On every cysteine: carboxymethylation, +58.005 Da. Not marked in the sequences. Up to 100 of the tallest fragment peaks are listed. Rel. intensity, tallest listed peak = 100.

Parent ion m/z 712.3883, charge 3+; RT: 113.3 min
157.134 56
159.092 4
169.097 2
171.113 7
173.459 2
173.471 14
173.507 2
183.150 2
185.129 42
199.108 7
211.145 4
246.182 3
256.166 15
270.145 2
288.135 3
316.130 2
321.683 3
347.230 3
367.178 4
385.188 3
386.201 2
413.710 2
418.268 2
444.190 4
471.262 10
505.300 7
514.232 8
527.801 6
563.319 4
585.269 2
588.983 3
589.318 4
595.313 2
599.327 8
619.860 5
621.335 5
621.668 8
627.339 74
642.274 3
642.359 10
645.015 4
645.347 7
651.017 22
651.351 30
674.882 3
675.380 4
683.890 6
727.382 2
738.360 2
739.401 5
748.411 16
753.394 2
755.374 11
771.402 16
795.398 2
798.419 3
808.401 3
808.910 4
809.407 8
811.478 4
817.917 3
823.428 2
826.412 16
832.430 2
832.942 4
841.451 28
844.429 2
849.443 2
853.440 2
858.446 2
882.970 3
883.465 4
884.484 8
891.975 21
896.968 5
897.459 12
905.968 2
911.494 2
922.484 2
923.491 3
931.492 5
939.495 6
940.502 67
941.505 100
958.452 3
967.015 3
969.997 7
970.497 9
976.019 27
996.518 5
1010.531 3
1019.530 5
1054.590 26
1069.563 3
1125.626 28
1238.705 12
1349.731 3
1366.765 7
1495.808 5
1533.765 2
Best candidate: ALAPTWEQLALGLEHSATVK
Confidence: very strong
Other possibilities: none
PTMs: none
Formula: C97H155N25O29
Error: +0.4 ppm
Explained intensity: 79%
Bonds covered: 17 of 19
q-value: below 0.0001
Observed mass: 2134.143 Da
Residues the ladder does not order: A1-L2, V19-K20
Explained peaks:
157.134	a2
159.092	W immonium
169.097	internal AP
171.113	internal LG
185.129	b2
199.108	internal PT
246.182	y2
256.166	b3
270.145	internal APT
288.135	internal TW
316.130	internal WE
321.683	y6^2+
347.230	y3
367.178	internal PTW-H2O
385.188	internal PTW
386.201	y7^2+
418.268	y4
444.190	internal WEQ
471.262	y9^2+
505.300	y5
514.232	internal PTWE
527.801	y10^2+
563.319	y11^2+
619.860	y12^2+
627.339	y17^3+
642.359	y6
651.017	y18^3+
651.351	y18^3+ iso1
674.882	y13-H2O^2+
675.380	y13-NH3^2+
683.890	y13^2+
739.401	y14-H2O^2+
748.411	y14^2+
753.394	y7-H2O
755.374	internal PTWEQL
771.402	y7
832.942	y15-NH3^2+
841.451	y15^2+
882.970	y16-H2O^2+
883.465	y16-NH3^2+
884.484	y8
891.975	y16^2+
923.491	y9-H2O
931.492	y17-H2O^2+
940.502	y17^2+
941.505	y9
967.015	y18-H2O^2+
976.019	y18^2+
1010.531	b9
1054.590	y10
1125.626	y11
1238.705	y12
1366.765	y13
1495.808	y14

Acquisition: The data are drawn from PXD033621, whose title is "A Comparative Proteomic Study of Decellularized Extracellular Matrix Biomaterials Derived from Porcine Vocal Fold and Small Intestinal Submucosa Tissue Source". Sample species: Sus scrofa. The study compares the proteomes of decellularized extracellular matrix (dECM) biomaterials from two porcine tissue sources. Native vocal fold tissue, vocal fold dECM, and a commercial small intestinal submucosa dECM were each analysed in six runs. Experimental condition: material: vocal fold; treatment: decellularized. The peptides come from proteins digested with trypsin. The instrument used was Orbitrap Fusion.